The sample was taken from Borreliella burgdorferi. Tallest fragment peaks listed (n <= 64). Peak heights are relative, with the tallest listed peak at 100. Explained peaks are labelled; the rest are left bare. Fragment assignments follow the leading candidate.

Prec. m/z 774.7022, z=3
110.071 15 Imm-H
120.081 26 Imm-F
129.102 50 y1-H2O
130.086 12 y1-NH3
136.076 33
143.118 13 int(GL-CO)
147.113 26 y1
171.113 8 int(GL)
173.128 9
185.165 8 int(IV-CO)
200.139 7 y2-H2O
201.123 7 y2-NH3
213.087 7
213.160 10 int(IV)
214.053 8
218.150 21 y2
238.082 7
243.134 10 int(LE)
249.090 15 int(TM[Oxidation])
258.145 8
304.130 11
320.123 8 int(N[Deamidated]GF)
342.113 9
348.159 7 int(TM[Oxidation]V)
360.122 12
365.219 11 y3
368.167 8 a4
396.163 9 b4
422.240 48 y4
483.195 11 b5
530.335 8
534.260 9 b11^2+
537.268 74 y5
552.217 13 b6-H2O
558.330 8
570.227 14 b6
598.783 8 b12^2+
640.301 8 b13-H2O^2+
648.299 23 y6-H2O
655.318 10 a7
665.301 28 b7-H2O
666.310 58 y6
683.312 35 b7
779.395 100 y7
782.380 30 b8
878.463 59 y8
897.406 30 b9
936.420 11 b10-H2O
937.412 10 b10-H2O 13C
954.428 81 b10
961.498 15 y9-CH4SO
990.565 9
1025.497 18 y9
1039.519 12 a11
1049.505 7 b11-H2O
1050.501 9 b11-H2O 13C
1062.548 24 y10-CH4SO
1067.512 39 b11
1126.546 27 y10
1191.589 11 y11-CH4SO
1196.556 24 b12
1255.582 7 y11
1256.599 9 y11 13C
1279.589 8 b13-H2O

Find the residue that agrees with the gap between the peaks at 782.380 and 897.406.
The distance between the peaks is 115.026, which fits the residue mass of aspartate (D), 115.027.

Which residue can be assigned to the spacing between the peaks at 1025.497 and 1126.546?
The two peaks differ by 101.049; this matches threonine (T), residue mass 101.048.

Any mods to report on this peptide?
Yes. To be listed: oxidation on M14 and deamidation on N18.

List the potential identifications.
GNSHSSIVDGLETM[Oxidation]VLEN[Deamidated]GFAK
ID confidence: 99%

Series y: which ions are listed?
y1, y2, y3, y4, y5, y6, y7, y8, y9, y10 and y11.

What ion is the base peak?
The peak at m/z 779.395 is y7: the last 7 residues (LENGFAK), charge 1+.